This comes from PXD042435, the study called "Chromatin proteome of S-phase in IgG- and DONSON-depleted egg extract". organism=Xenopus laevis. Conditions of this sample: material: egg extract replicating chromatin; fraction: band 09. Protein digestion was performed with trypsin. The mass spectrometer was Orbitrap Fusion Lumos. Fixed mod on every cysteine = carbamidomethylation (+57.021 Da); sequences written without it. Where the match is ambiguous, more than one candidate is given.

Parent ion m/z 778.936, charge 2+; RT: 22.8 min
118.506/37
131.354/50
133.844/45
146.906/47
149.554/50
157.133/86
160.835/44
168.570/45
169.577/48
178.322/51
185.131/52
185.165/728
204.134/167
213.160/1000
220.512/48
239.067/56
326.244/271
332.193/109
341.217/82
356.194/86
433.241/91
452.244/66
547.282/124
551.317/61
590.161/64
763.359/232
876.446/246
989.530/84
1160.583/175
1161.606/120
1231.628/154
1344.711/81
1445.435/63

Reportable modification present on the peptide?
Modifications to report: none.

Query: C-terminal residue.
It is lysine (K).

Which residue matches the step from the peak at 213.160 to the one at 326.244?
gap=113.084; residue=leucine or isoleucine (L/I); residue mass=113.084

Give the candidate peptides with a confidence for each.
VILAGNLLSENTQGK (confidence 0.99)

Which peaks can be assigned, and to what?
* 204.13 = y2
* 332.19 = y3
* 433.24 = y4
* 547.28 = y5
* 763.36 = y7
* 876.45 = y8
* 989.53 = y9
* 1160.58 = y11
* 1231.63 = y12
* 1344.71 = y13
* 213.16 = b2
* 326.24 = b3
* 551.32 = b6-NH3
* 185.17 = a2
* 341.22 = int(NLL)
* 356.19 = int(LAGN)

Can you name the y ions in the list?
y2, y3, y4, y5, y7, y8, y9, y11, y12 and y13.

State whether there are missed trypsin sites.
No, none.